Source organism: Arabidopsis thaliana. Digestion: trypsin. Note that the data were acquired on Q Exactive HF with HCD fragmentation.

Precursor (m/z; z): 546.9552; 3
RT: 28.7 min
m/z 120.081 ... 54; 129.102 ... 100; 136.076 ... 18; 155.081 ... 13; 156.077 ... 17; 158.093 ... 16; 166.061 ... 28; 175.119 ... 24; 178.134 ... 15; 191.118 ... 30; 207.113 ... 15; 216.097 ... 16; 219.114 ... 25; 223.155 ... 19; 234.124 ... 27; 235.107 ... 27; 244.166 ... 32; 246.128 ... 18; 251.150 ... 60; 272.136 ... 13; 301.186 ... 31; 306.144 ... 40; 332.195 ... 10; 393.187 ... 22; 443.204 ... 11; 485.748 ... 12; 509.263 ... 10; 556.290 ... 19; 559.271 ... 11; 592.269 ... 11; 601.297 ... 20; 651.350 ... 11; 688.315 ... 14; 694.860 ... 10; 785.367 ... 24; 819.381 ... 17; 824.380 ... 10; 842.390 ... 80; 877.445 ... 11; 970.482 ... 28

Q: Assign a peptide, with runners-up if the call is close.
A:
- LHSFAIKGPEEEGPK	99%

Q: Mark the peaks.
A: 120.081 is immonium F, 129.102 is y1-18, 155.081 is int. GP, 191.118 is int. FA-28, 207.113 is int. SF-28, 219.114 is int. FA, 223.155 is a2, 234.124 is b4-18^2, 235.107 is int. SF, 244.166 is y2, 251.150 is b2, 301.186 is y3, 306.144 is int. SFA, 332.195 is int. FAI, 393.187 is y7^2, 443.204 is int. HSFA, 485.748 is y9^2, 509.263 is y14^3, 556.290 is b5, 559.271 is y5, 651.350 is y12^2, 688.315 is y6, 694.860 is y13^2, 785.367 is y7, 824.380 is y8-18, 842.390 is y8, 970.482 is y9